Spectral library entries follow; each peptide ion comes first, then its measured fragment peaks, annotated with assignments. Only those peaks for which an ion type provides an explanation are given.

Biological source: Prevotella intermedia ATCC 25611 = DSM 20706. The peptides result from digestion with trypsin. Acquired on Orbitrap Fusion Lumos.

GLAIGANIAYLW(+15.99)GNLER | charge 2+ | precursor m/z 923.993
- 1605.83,8% [y14]
- 1492.75,77% [y13]
- 1474.74,10% [y13-H2O]
- 1435.73,19% [y12]
- 1364.69,36% [y11]
- 1347.67,5% [y11-NH3]
- 1250.65,26% [y10]
- 1137.57,100% [y9]
- 1119.56,15% [y9-H2O]
- 1066.53,49% [y8]
- 1048.52,7% [y8-H2O]
- 903.47,27% [y7]
- 885.46,8% [y7-H2O]
- 790.38,37% [y6]
- 772.37,93% [y6-H2O]
- 710.42,5% [b8]
- 693.39,5% [b8-NH3]
- 597.34,6% [b7]
- 588.31,15% [y5]
- 580.31,14% [b7-NH3]
- 370.21,11% [internal ANIA]
- 356.19,12% [internal IGAN]
- 355.23,6% [b4]
- 327.24,8% [a4]
- 299.17,15% [internal ANI]
- 243.11,7% [internal GAN]
- 242.15,61% [b3]
- 228.13,7% [internal NI]
- 175.12,14% [y1]
- 171.11,31% [b2]
- 143.12,10% [a2]
- 136.08,5% [immonium Y]
Estimated confidence: probable

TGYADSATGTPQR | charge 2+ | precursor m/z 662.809
- 1166.54,8% [y11]
- 1003.48,74% [y10]
- 985.47,10% [y10-H2O]
- 932.44,88% [y9]
- 914.43,9% [y9-H2O]
- 817.41,65% [y8]
- 799.40,7% [y8-H2O]
- 730.38,44% [y7]
- 666.27,4% [b7]
- 659.35,59% [y6]
- 653.80,6% [p-H2O²⁺]
- 574.77,4% [y11-H2O²⁺]
- 558.30,38% [y5]
- 508.20,10% [b5]
- 501.28,6% [y4]
- 490.19,5% [b5-H2O]
- 400.23,34% [y3]
- 393.18,6% [b4]
- 383.20,10% [y3-NH3]
- 365.18,4% [a4]
- 350.13,10% [internal YAD]
- 322.14,49% [b3]
- 304.13,4% [b3-H2O]
- 292.13,4% [internal GYA]
- 235.11,7% [internal YA]
- 221.09,6% [internal GY]
- 207.11,6% [internal YA-CO]
- 193.10,5% [internal GY-CO]
- 175.12,11% [y1]
- 159.08,12% [b2]
- 158.09,4% [y1-NH3]
- 136.08,100% [immonium Y]
Estimated confidence: secure